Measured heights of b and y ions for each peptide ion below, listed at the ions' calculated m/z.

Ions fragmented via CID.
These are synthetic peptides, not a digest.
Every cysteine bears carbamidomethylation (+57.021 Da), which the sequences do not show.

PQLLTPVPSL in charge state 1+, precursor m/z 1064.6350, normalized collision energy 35
{316.187, 14} [y3]
{339.203, 10} [b3]
{452.287, 14} [b4]
{512.308, 34} [y5]
{553.334, 45} [b5]
{613.356, 23} [y6]
{650.387, 7} [b6]
{726.440, 6} [y7]
{749.456, 100} [b7]
{839.524, 8} [y8]
{846.508, 5} [b8]
{933.540, 30} [b9]
{967.582, 1} [y9]

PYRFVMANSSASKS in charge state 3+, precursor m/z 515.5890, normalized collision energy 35
{234.145, 11} [y2]
{240.127, 4} [y5²⁺]
{261.123, 4} [b2]
{282.650, 7} [b4²⁺]
{283.643, 5} [y6²⁺]
{321.177, 19} [y3]
{332.184, 47} [b5²⁺]
{340.664, 9} [y7²⁺]
{376.183, 9} [y8²⁺]
{392.214, 56} [y4]
{397.705, 54} [b6²⁺]
{417.224, 18} [b3]
{433.223, 98} [b7²⁺]
{441.703, 32} [y9²⁺]
{479.246, 96} [y5]
{490.245, 63} [b8²⁺]
{491.237, 40} [y10²⁺]
{533.761, 35} [b9²⁺]
{564.293, 14} [b4]
{566.278, 100} [y6]
{577.277, 23} [b10²⁺]
{612.795, 18} [b11²⁺]
{642.822, 19} [y12²⁺]
{656.311, 26} [b12²⁺]
{663.361, 82} [b5]
{680.321, 77} [y7]
{720.359, 81} [b13²⁺]
{724.354, 42} [y13²⁺]
{751.358, 53} [y8]
{794.402, 53} [b6]
{865.439, 61} [b7]
{882.399, 25} [y9]
{979.482, 14} [b8]
{981.467, 4} [y10]
{1066.514, 2} [b9]

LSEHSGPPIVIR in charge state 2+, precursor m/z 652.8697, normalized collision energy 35
{288.203, 4} [y2]
{354.669, 4} [b7²⁺]
{387.271, 10} [y3]
{467.225, 20} [b4]
{488.290, 61} [y9²⁺]
{509.272, 4} [b10²⁺]
{552.812, 14} [y10²⁺]
{554.257, 37} [b5]
{596.328, 22} [y11²⁺]
{597.408, 6} [y5]
{611.278, 20} [b6]
{694.461, 55} [y6]
{751.482, 94} [y7]
{838.515, 100} [y8]
{918.468, 8} [b9]
{975.573, 8} [y9]
{1017.536, 6} [b10]
{1130.620, 10} [b11]

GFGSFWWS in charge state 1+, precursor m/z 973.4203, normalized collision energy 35
{478.208, 12} [y3]
{496.219, 3} [b5]
{625.277, 4} [y4]
{682.298, 34} [b6]
{769.330, 6} [y6]
{868.378, 100} [b7]
{916.399, 3} [y7]

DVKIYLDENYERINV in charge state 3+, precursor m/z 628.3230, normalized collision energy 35
{215.103, 3} [b2]
{228.644, 2} [b4²⁺]
{232.129, 9} [y2]
{251.161, 1} [y4²⁺]
{310.176, 2} [b5²⁺]
{315.682, 1} [y5²⁺]
{343.198, 2} [b3]
{345.213, 3} [y3]
{366.718, 2} [b6²⁺]
{397.214, 15} [y6²⁺]
{424.232, 3} [b7²⁺]
{454.235, 6} [y7²⁺]
{456.282, 5} [b4]
{488.753, 4} [b8²⁺]
{501.314, 11} [y4]
{518.757, 5} [y8²⁺]
{545.774, 15} [b9²⁺]
{576.270, 3} [y9²⁺]
{619.345, 23} [b5]
{691.827, 11} [b11²⁺]
{714.344, 3} [y11²⁺]
{732.429, 5} [b6]
{769.878, 20} [b12²⁺]
{770.886, 7} [y12²⁺]
{793.420, 11} [y6]
{826.420, 69} [b13²⁺]
{834.933, 3} [y13²⁺]
{847.456, 7} [b7]
{883.441, 100} [b14²⁺]
{884.467, 71} [y14²⁺]
{907.463, 4} [y7]
{976.499, 5} [b8]
{1090.542, 4} [b9]

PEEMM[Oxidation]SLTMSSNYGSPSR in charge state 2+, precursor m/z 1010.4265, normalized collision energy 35
{356.145, 11} [b3]
{359.204, 19} [y3]
{446.236, 12} [y4]
{477.717, 1} [y9²⁺]
{487.186, 11} [b4]
{503.257, 27} [y5]
{543.238, 1} [y10²⁺]
{634.221, 17} [b5]
{666.321, 21} [y6]
{693.820, 2} [y13²⁺]
{721.253, 4} [b6]
{767.337, 4} [y14²⁺]
{780.363, 20} [y7]
{832.857, 2} [y15²⁺]
{834.337, 15} [b7]
{867.396, 41} [y8]
{897.379, 4} [y16²⁺]
{935.385, 18} [b8]
{954.428, 85} [y9]
{1066.425, 9} [b9]
{1085.468, 58} [y10]
{1153.457, 7} [b10]
{1186.516, 100} [y11]
{1240.489, 3} [b11]
{1299.600, 19} [y12]
{1354.532, 5} [b12]
{1386.632, 40} [y13]
{1517.596, 8} [b13]
{1533.667, 14} [y14]
{1574.617, 5} [b14]
{1661.649, 9} [b15]
{1664.708, 7} [y15]
{1793.750, 3} [y16]
{1845.734, 2} [b17]

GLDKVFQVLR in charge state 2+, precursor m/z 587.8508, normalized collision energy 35
{175.119, 2} [y1]
{286.140, 3} [b3]
{288.203, 4} [y2]
{331.703, 1} [y5²⁺]
{381.237, 1} [y6²⁺]
{387.271, 8} [y3]
{414.235, 10} [b4]
{444.253, 2} [b8²⁺]
{445.285, 21} [y7²⁺]
{500.795, 4} [b9²⁺]
{502.798, 20} [y8²⁺]
{513.303, 41} [b5]
{515.330, 19} [y4]
{559.340, 18} [y9²⁺]
{660.372, 7} [b6]
{662.398, 100} [y5]
{761.467, 64} [y6]
{788.430, 4} [b7]
{887.499, 6} [b8]
{889.562, 7} [y7]
{1000.583, 7} [b9]
{1004.589, 7} [y8]

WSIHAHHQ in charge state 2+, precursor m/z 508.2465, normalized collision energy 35
{147.076, 12} [y1]
{246.619, 3} [y4²⁺]
{274.119, 14} [b2]
{284.135, 74} [y2]
{315.149, 19} [y5²⁺]
{366.682, 6} [b6²⁺]
{371.691, 65} [y6²⁺]
{387.203, 9} [b3]
{415.207, 39} [y7²⁺]
{421.194, 67} [y3]
{435.212, 82} [b7²⁺]
{492.231, 100} [y4]
{524.262, 38} [b4]
{595.299, 25} [b5]
{629.290, 85} [y5]
{732.358, 64} [b6]
{742.374, 47} [y6]
{829.406, 20} [y7]
{869.417, 80} [b7]

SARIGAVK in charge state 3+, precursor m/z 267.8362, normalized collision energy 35
{147.113, 3} [y1]
{158.092, 2} [b3²⁺]
{159.076, 15} [b2]
{187.624, 5} [y4²⁺]
{214.634, 4} [b4²⁺]
{243.145, 6} [b5²⁺]
{244.166, 4} [y5²⁺]
{246.181, 7} [y2]
{278.664, 2} [b6²⁺]
{315.178, 6} [b3]
{317.218, 9} [y3]
{322.216, 100} [y6²⁺]
{357.735, 83} [y7²⁺]
{374.240, 19} [y4]
{428.262, 2} [b4]

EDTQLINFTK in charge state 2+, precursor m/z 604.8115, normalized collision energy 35
{245.077, 2} [b2]
{248.160, 6} [y2]
{346.124, 1} [b3]
{395.229, 12} [y3]
{432.253, 3} [y7²⁺]
{474.183, 7} [b4]
{482.777, 9} [y8²⁺]
{509.272, 100} [y4]
{587.267, 42} [b5]
{622.356, 57} [y5]
{700.351, 16} [b6]
{735.440, 28} [y6]
{814.394, 3} [b7]
{863.499, 6} [y7]
{961.463, 3} [b8]
{964.546, 7} [y8]
{1062.510, 3} [b9]

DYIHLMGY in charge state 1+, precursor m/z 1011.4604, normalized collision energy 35
{483.227, 2} [y4]
{529.241, 33} [b4]
{620.286, 24} [y5]
{642.325, 100} [b5]
{733.370, 7} [y6]
{773.365, 99} [b6]
{830.387, 57} [b7]
{896.433, 11} [y7]

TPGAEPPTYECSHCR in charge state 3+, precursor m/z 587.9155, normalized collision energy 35
{199.108, 3} [b2]
{256.129, 2} [b3]
{327.166, 4} [b4]
{335.150, 3} [y2]
{360.139, 2} [y5²⁺]
{424.661, 2} [y6²⁺]
{456.209, 9} [b5]
{472.209, 3} [y3]
{506.192, 3} [y7²⁺]
{553.262, 2} [b6]
{559.241, 5} [y4]
{605.242, 5} [y9²⁺]
{653.769, 100} [y10²⁺]
{714.298, 2} [b13²⁺]
{718.290, 9} [y11²⁺]
{719.271, 8} [y5]
{751.362, 3} [b8]
{753.809, 5} [y12²⁺]
{782.319, 49} [y13²⁺]
{794.314, 1} [b14²⁺]
{830.846, 5} [y14²⁺]
{848.314, 3} [y6]
{914.425, 2} [b9]
{1011.377, 2} [y7]
{1043.468, 1} [b10]

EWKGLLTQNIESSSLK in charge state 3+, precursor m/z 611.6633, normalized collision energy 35
{260.197, 1} [y2]
{316.129, 2} [b2]
{347.229, 3} [y3]
{382.213, 5} [y7²⁺]
{414.734, 1} [b7²⁺]
{434.261, 5} [y4]
{439.235, 6} [y8²⁺]
{444.224, 1} [b3]
{478.764, 3} [b8²⁺]
{501.246, 1} [b4]
{503.264, 16} [y9²⁺]
{521.293, 21} [y5]
{535.785, 10} [b9²⁺]
{553.788, 37} [y10²⁺]
{592.327, 20} [b10²⁺]
{650.336, 100} [y6]
{656.848, 3} [b11²⁺]
{695.383, 4} [y13²⁺]
{700.364, 2} [b12²⁺]
{727.414, 5} [b6]
{743.880, 3} [b13²⁺]
{759.430, 7} [y14²⁺]
{763.420, 20} [y7]
{787.396, 3} [b14²⁺]
{828.461, 3} [b7]
{843.938, 4} [b15²⁺]
{852.470, 4} [y15²⁺]
{877.463, 29} [y8]
{956.520, 2} [b8]
{1005.521, 4} [y9]
{1070.563, 1} [b9]